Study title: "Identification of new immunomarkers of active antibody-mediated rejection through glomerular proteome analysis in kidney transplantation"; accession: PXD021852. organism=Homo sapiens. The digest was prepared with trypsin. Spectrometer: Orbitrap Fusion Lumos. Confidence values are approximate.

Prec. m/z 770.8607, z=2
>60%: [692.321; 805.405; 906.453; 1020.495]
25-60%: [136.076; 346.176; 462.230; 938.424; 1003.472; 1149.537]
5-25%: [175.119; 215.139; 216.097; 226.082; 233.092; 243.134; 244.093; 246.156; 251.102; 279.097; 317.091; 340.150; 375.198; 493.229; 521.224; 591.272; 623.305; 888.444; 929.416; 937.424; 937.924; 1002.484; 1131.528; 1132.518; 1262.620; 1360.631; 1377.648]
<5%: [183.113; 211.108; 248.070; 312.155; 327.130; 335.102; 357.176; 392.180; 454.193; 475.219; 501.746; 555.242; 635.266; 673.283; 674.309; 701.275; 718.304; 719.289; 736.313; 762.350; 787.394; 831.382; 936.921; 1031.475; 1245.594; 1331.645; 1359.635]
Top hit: YS[Formyl]LENTLTESEAR
Match probability: 85%
Mods: formylation on S2 | Monoisotopic mass: 1539.7053 Da | Mass error: +1.0 ppm | Intensity explained: 79% | Cleavages seen: 12 of 12 | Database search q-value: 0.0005 | Protein's organism: Homo sapiens | Stretches of unproven order: none
Matched peaks:
175.119: y1
246.156: y2
375.198: y3
462.230: y4
591.272: y5
692.321: y6
805.405: y7
906.453: y8
1020.495: y9
1149.537: y10
1262.620: y11
1377.648: y12
279.097: b2
392.180: b3
521.224: b4
635.266: b5
736.313: b6
674.309: y6-H2O
787.394: y7-H2O
888.444: y8-H2O
1002.484: y9-H2O
1003.472: y9-NH3
501.746: y9-H2O²⁺
1131.528: y10-H2O
1132.518: y10-NH3
1245.594: y11-NH3
623.305: y11-NH3²⁺
1359.635: y12-H2O
1360.631: y12-NH3
718.304: b6-H2O
719.289: b6-NH3
831.382: b7-H2O
251.102: a2
493.229: a4
762.350: p-NH3²⁺
215.139: int. TL
216.097: int. NT
226.082: int. EN-H2O
243.134: int. LE
244.093: int. EN
357.176: int. LEN
136.076: Y immonium